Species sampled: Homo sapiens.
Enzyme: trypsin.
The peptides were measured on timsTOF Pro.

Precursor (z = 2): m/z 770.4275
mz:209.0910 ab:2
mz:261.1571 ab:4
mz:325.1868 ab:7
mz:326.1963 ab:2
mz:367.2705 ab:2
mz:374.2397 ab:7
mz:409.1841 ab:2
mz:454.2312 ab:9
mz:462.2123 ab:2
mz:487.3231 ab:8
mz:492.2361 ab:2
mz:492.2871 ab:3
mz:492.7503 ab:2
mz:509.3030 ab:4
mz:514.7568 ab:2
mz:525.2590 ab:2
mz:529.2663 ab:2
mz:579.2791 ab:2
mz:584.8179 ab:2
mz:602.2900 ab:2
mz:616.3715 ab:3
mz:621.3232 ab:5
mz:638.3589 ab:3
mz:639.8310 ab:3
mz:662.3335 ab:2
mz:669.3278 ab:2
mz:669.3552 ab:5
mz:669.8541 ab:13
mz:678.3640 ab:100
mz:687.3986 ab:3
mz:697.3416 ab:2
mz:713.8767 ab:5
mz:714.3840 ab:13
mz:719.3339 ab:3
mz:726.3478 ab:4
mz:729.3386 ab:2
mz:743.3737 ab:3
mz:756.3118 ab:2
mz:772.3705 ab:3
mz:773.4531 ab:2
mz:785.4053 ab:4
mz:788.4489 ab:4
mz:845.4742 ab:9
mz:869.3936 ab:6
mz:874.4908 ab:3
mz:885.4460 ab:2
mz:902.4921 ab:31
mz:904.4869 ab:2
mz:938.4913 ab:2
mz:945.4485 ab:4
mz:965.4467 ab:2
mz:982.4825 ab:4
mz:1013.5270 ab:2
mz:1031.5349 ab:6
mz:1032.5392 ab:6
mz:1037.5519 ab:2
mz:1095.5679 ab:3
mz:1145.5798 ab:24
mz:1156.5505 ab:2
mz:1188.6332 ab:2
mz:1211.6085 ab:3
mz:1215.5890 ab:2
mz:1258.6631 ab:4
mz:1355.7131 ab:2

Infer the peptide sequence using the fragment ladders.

A precursor at m/z 770.4275 with charge 2+ means a neutral mass of 1538.840 Da.

Stepping through the y ions from the C-terminus, beginning from water plus a proton (19.018):
y2 261.1571: +242.1393 = perhaps E + L/I, or K + N (order unknown)
y3 374.2397: +113.0826 = L/I
y4 487.3231: +113.0834 = L/I
y5 616.3715: +129.0484 = E
y6 687.3986: +71.0271 = A
y7 788.4489: +101.0503 = T
y8 845.4742: +57.0253 = G
y9 902.4921: +57.0179 = G
y10 1031.5349: +129.0428 = E
y11 1145.5798: +114.0449 = N
y12 1258.6631: +113.0833 = L/I
y13 1355.7131: +97.0500 = P
From the last y ion to the whole peptide (MH+): 184.13 = perhaps A + L/I (order unknown)

b series, read from the N-terminus, beginning at a proton (1.007):
b ion 509.3030: +508.2957 = a stretch that the mass alone does not identify
b ion 638.3589: +129.0559 = E

From these steps alone: (184.13 Da)PLNEGGTAELL(242.1393 Da). Each L may be isoleucine.

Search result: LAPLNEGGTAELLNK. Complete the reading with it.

184.13: LA, 184.121 by calculation
242.1393: NK, 242.138 by calculation
Its calculated mass is 1538.830 Da, and the precursor gives 1538.840.

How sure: confident
Annotation: 261.1571 = y2 | 325.1868 = int. PLN | 374.2397 = y3 | 454.2312 = int. PLNE | 487.3231 = y4 | 492.2871 = b5-NH3 | 509.3030 = b5 | 616.3715 = y5 | 621.3232 = b6-NH3 | 638.3589 = b6 | 669.3552 = y13-H2O 2+ | 669.8541 = y13-NH3 2+ | 678.3640 = y13 2+ | 687.3986 = y6 | 713.8767 = y14 2+ | 788.4489 = y7 | 845.4742 = y8 | 902.4921 = y9 | 1013.5270 = y10-H2O | 1031.5349 = y10 | 1032.5392 = y10 iso1 | 1145.5798 = y11 | 1258.6631 = y12 | 1355.7131 = y13